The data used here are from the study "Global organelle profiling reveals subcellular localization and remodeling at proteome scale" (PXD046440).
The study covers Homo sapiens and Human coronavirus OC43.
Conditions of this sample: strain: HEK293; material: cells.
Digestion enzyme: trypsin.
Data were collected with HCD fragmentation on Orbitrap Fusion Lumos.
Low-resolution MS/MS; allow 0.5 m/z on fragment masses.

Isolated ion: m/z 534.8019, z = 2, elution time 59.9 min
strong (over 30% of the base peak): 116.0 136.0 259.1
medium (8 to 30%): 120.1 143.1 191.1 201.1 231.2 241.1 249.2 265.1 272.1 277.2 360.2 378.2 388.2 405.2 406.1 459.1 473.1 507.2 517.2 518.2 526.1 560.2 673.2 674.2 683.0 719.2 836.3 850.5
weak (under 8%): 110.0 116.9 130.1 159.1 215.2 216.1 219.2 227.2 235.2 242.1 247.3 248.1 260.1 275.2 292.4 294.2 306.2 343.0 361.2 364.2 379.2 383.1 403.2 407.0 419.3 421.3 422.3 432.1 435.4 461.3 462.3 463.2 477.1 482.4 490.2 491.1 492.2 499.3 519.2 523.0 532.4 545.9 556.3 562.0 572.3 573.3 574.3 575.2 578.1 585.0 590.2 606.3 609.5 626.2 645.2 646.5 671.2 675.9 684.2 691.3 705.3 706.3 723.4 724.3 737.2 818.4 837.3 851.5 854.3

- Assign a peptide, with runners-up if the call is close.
  LYTLVTYVP (probable)

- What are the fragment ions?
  {"y1": 116.0, "imm(Y)": 136.0, "y2": 215.2, "a2": 249.2, "b2-H2O": 259.1, "b2": 277.2, "b3-H2O or y3-H2O": 360.2, "y3 or b3": 378.2, "y4-H2O": 461.3, "prec-H2O²⁺": 526.1, "y5-H2O": 560.2, "b5-H2O": 572.3}

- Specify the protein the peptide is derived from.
  Large ribosomal subunit protein eL31 (RPL31, P62899, Homo sapiens), residues 102 to 110.

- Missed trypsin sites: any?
  The peptide contains none.